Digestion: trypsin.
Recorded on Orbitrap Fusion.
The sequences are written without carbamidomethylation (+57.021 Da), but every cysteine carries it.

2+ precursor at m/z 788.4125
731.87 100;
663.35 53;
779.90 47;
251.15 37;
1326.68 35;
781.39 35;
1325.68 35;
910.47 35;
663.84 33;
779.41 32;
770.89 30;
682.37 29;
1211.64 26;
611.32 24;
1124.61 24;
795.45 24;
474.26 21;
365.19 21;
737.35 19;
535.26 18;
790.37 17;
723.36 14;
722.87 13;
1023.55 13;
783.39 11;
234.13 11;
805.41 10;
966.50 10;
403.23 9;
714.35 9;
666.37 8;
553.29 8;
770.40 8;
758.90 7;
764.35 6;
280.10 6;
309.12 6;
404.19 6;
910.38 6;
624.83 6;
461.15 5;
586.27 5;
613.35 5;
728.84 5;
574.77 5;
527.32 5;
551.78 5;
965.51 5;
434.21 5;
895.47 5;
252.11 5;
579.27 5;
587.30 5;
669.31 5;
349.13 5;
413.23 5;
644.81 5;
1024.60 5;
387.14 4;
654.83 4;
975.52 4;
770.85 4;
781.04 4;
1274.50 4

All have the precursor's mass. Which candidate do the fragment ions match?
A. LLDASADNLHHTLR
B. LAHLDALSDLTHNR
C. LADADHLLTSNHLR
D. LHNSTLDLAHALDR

D; LHNSTLDLAHALDR. In terms of matched b and y ions, the counts are 3 for A, 1 for B, 2 for C and 18 for D.

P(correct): 99%
What each peak is:
m/z 251.15: b2
m/z 365.19: b3
m/z 403.23: y3
m/z 434.21: b4-H2O
m/z 474.26: y4
m/z 535.26: b5-H2O
m/z 551.78: b10++
m/z 587.30: b11++
m/z 611.32: y5
m/z 654.83: y12-NH3++
m/z 663.35: y12++
m/z 682.37: y6
m/z 722.87: y13-H2O++
m/z 723.36: y13-NH3++
m/z 731.87: y13++
m/z 764.35: b7-NH3
m/z 779.41: parent-H2O++
m/z 779.90: parent-NH3++
m/z 781.39: b7
m/z 795.45: y7
m/z 910.47: y8
m/z 965.51: b9
m/z 1023.55: y9
m/z 1124.61: y10
m/z 1211.64: y11
m/z 1325.68: y12
m/z 1326.68: y12 iso1